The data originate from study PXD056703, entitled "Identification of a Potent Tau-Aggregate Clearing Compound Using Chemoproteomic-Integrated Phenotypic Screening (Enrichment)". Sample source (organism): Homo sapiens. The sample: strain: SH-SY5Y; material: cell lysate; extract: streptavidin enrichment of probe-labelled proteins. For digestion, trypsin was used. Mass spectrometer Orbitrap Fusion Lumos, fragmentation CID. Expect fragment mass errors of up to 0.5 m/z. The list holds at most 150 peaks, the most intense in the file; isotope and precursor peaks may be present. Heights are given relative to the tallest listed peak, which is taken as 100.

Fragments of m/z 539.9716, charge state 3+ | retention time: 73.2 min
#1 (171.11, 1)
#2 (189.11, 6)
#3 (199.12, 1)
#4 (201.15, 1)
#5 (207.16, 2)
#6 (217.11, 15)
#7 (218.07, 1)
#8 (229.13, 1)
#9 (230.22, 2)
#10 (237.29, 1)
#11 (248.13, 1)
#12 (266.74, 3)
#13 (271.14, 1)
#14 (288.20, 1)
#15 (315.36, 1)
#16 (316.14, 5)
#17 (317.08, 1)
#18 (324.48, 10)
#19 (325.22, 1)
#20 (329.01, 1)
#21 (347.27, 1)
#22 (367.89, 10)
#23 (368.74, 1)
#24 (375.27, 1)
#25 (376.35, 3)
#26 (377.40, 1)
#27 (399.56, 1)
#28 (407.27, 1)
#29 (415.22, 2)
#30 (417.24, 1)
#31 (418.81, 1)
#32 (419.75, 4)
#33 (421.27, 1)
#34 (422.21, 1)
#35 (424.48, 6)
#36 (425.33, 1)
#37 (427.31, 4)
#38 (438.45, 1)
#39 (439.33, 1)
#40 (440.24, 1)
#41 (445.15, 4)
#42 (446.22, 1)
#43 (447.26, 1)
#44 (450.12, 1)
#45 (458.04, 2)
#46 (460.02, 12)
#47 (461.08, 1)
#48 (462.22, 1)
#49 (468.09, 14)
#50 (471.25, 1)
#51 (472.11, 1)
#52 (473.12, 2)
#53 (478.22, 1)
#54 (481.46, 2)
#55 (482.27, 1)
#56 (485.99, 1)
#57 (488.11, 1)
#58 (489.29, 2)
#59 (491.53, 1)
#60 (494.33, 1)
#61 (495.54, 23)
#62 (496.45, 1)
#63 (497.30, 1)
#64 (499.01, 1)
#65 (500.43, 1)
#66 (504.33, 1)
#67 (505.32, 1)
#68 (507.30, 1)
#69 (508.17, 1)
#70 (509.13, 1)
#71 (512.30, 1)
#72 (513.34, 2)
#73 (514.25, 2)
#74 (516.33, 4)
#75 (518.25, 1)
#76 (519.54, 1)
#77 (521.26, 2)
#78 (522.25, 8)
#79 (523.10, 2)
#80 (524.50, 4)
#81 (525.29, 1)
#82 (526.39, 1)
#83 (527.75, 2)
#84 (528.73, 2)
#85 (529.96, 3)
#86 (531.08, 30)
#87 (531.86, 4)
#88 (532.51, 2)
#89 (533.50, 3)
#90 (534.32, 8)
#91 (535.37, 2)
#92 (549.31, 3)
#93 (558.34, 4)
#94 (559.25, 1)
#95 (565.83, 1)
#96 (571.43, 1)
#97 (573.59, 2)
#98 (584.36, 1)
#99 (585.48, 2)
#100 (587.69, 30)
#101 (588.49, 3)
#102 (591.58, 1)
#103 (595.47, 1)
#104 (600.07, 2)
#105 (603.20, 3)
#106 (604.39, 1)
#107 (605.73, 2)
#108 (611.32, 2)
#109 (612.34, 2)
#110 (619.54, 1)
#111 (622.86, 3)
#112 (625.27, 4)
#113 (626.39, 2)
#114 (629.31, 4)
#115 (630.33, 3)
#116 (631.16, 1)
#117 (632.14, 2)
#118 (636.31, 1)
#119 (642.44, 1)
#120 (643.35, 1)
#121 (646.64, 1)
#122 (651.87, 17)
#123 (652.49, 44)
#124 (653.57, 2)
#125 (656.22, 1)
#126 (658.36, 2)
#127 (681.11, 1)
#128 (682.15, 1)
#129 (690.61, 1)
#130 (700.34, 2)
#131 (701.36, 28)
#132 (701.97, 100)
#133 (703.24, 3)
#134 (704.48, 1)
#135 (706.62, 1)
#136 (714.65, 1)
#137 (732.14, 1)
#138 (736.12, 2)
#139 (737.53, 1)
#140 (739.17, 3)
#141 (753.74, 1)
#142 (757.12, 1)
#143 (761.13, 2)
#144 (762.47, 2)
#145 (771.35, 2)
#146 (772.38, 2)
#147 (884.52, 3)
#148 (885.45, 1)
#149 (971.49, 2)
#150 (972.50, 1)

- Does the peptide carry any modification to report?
  Yes, report a TMT 6/10/11-plex tag on K12.

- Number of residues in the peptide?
  The peptide has 13 residues.

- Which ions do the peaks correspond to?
  y4²⁺ at 367.89; y6²⁺ +AL at 460.02; y7²⁺ +A at 495.54; y8²⁺ +A at 531.08; y9²⁺ +L at 587.69; y10²⁺ +E at 651.87; y11²⁺ +V at 701.36; y11³⁺ at 468.09; b2 +SE at 217.11; b3 +V at 316.14; b4 +E at 445.15; b5 +L at 558.34; b6 +A at 629.31; b7 +A at 700.34; b8 +A at 771.35; b9 +L at 884.52; b10 +S at 971.49; a2 at 189.11; y3²⁺ or y7-H2O³⁺ at 324.48; b4+i at 446.22; b5+i at 559.25; b9+i at 885.45; b10+i at 972.50

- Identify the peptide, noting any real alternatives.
  SEVELAAALSDK[+229.1629]R
Assignment confidence: secure

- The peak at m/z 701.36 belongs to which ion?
  You are looking at y11²⁺ at m/z 701.36, which corresponds to the last 11 residues (VELAAALSDKR), charge 2+.

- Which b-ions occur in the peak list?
  b2, b3, b4, b5, b6, b7, b8, b9 and b10.

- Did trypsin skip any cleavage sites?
  1 missed, following K12.

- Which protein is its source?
  Lamin-B2 (LMNB2, Q03252), residues 159 to 171.